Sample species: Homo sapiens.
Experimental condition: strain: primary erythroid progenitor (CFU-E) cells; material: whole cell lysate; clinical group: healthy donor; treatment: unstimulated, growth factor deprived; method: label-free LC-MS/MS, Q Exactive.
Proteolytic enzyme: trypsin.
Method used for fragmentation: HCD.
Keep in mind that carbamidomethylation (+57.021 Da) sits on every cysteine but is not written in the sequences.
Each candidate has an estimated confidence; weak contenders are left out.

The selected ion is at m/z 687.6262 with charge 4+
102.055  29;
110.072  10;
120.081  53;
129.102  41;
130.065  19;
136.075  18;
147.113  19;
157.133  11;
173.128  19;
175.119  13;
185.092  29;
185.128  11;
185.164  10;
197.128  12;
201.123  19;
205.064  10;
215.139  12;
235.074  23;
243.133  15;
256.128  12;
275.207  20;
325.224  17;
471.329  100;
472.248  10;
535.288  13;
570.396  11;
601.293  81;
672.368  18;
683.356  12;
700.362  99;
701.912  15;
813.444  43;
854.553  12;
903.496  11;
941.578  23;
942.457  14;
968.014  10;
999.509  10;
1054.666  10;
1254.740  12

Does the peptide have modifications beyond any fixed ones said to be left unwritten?
Yes. On the peptide: oxidation on M10.

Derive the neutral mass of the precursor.
2746.476 Da, which is the difference m/z − 1.00728 multiplied by 4.

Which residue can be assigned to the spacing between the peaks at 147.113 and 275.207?
Gap of 128.094 observed, consistent with residue mass 128.095 for lysine (K).

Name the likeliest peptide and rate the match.
SRDIEVLEGM(ox)SLFAELSGNLVPVKK (fairly confident, 90%)

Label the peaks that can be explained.
102.055,imm. E
120.081,imm. F
129.102,y1-18
147.113,y1
173.128,SL-28 internal
197.128,VP internal
201.123,SL internal
205.064,GM(ox) internal
215.139,IE-28 internal
235.074,M(ox)S internal
243.133,IE internal
275.207,y2
325.224,PVK internal
471.329,y4
472.248,b4
570.396,y5
601.293,b5
672.368,a6
700.362,b6
813.444,b7
854.553,y8
903.496,y17^2
941.578,y9
968.014,y18^2
999.509,b9
1054.666,y10
1254.740,y12

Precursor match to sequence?
The theoretical m/z is 687.6217, which gives an error of +6.6 ppm.